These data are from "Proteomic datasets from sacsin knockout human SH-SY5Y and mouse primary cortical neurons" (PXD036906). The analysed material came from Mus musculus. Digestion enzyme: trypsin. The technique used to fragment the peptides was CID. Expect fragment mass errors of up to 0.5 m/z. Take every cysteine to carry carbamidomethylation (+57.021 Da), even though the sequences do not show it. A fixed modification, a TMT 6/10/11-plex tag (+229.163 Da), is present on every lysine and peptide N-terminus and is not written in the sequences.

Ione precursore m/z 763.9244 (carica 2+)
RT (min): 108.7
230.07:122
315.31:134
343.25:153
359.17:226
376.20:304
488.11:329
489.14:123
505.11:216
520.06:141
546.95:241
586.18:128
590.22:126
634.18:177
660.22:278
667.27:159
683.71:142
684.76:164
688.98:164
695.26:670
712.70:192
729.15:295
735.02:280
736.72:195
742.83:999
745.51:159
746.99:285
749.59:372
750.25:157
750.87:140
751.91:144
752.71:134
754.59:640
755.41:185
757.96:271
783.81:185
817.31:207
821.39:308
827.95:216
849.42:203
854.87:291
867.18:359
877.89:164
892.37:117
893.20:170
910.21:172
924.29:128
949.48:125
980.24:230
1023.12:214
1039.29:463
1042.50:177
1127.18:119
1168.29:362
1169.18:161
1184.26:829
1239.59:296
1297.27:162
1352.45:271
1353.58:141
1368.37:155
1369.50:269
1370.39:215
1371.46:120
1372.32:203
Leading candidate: IGFLSYEEALR
Match probability: 0.99
Modifications: only the fixed ones
Elemental formula: C68[13C]4H112N15[15N]O20
Protein: Ubiquitin carboxyl-terminal hydrolase 32 (Usp32, F8VPZ3)
Organism: Mus musculus
Neutral mass: 1525.834 Da
Residues the ladder does not order: S5-Y6
Fragment ions: 359.17 y3, 488.11 y4, 489.14 y4 isotope, 546.95 b3, 660.22 b4, 729.15 b5-18, 754.59 p-18^2, 867.18 y7, 892.37 b6-18, 910.21 b6, 980.24 y8, 1039.29 b7, 1127.18 y9, 1168.29 b8, 1169.18 b8 isotope, 1184.26 y10, 1239.59 b9, 1352.45 b10, 1353.58 b10 isotope